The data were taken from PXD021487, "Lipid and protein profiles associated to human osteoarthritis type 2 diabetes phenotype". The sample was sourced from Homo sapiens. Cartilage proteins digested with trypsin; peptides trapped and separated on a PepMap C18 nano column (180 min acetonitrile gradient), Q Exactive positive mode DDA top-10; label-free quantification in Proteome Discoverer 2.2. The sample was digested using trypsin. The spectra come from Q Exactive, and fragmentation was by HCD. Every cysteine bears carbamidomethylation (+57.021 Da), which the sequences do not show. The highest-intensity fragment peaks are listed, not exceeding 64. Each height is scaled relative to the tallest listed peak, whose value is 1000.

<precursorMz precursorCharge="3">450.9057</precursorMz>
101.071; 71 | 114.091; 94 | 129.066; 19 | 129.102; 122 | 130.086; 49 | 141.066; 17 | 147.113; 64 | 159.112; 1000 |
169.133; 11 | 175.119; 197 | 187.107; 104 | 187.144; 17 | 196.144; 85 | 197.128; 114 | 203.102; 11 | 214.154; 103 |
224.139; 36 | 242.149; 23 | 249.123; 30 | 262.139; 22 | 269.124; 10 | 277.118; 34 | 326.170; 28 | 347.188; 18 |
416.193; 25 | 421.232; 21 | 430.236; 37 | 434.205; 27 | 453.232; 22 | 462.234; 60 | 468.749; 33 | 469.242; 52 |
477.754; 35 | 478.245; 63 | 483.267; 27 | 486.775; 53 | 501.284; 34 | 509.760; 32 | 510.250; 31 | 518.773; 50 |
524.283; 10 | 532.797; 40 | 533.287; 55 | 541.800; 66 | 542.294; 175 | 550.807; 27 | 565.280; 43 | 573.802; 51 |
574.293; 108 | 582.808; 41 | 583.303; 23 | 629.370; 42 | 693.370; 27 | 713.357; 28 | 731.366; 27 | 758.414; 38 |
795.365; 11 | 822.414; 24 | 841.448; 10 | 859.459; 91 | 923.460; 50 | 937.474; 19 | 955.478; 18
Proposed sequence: SVQLTEKRM[+15.9949]DK
Reliability: confident, 99%
Modifications: oxidation on M9 | Monoisotopic mass: 1349.6973 Da | Explained intensity: 60% | Backbone bonds with an ion: 8 of 10 | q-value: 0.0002 | Species: Homo sapiens
Assignments: 101.071: Imm-Q | 129.102: y1-H2O | 130.086: y1-NH3 | 147.113: y1 | 159.112: a2 | 187.107: b2 | 214.154: internal QL-CO | 242.149: internal QL | 262.139: y2 | 347.188: y5²⁺ | 430.236: y7-CH4SO²⁺ | 453.232: y7-H2O²⁺ | 462.234: y7²⁺ | 486.775: y8-CH4SO²⁺ | 518.773: y8²⁺ | 550.807: y9-CH4SO²⁺ | 565.280: y4 | 573.802: y9-H2O²⁺ | 574.293: y9-NH3²⁺ | 582.808: y9²⁺ | 629.370: y5-CH4SO | 693.370: y5 | 758.414: y6-CH4SO | 822.414: y6 | 859.459: y7-CH4SO | 923.460: y7